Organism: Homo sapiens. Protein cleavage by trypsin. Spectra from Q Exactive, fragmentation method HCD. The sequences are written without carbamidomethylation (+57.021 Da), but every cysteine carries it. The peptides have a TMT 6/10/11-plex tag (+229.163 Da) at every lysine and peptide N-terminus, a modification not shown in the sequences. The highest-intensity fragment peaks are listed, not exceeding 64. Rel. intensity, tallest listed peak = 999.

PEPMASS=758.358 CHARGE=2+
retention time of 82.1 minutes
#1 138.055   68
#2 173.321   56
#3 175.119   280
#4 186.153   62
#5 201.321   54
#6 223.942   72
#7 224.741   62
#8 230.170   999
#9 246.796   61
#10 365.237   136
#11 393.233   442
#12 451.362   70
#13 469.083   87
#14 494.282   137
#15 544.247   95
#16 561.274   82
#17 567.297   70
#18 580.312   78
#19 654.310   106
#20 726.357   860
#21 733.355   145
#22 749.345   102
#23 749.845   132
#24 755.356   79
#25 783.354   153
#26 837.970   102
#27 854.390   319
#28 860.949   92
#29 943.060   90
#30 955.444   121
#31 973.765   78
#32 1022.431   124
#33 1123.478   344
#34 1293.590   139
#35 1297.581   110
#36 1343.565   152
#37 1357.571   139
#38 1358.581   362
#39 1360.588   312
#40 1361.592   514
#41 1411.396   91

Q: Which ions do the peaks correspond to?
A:
ion	m/z
y1	175.12
whole tag	230.17
a1	365.24
b1	393.23
b2	494.28
y6-NH3	544.25
y6	561.27
b3	654.31
y8	733.36
prec-H2O++	749.35
prec-NH3++	749.85
a4	755.36
b4	783.35
b5	854.39
b6	955.44
y10	1022.43
y11	1123.48

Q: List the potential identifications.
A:
- YTCEATNGSGAR, 0.99

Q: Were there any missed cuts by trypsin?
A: No site was missed.